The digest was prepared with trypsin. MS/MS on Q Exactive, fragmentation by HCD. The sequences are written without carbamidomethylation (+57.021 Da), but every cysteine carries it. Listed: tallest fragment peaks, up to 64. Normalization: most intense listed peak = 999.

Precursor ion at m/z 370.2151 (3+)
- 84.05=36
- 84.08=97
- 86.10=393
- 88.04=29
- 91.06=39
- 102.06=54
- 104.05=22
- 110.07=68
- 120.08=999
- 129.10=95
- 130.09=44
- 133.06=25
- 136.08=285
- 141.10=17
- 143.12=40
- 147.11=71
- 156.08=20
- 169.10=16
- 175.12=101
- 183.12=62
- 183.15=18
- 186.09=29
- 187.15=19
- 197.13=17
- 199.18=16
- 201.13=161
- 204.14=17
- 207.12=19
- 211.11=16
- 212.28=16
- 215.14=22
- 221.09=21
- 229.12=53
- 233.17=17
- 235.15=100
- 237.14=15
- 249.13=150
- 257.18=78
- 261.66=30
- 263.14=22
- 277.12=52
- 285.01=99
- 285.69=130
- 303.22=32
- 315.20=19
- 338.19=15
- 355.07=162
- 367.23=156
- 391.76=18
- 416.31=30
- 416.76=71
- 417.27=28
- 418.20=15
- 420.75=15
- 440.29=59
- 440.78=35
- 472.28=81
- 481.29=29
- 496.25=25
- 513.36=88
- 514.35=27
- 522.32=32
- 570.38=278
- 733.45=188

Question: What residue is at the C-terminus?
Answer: Arginine, written R.

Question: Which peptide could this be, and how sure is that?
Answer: FEVYGPIKR
Confidence: secure, 99%

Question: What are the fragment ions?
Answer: 175.12 is y1; 303.22 is y2; 513.36 is y4; 257.18 is y4(2+); 570.38 is y5; 285.69 is y5(2+); 733.45 is y6; 367.23 is y6(2+); 416.76 is y7(2+); 481.29 is y8(2+); 277.12 is b2; 472.28 is y8-H2O(2+); 249.13 is a2; 201.13 is EV-CO internal; 211.11 is EV-H2O internal; 221.09 is YG internal; 229.12 is EV internal; 263.14 is VY internal; 84.05 is immonium E-H2O; 84.08 is immonium K-NH3; 86.10 is immonium L/I; 102.06 is immonium E; 120.08 is immonium F; 136.08 is immonium Y

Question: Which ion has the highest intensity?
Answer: What appears at m/z 120.08 is immonium F, namely the immonium ion of phenylalanine.

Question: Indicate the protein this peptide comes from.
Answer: U1 small nuclear ribonucleoprotein 70 kDa (SNRNP70, P08621), residues 123 to 131.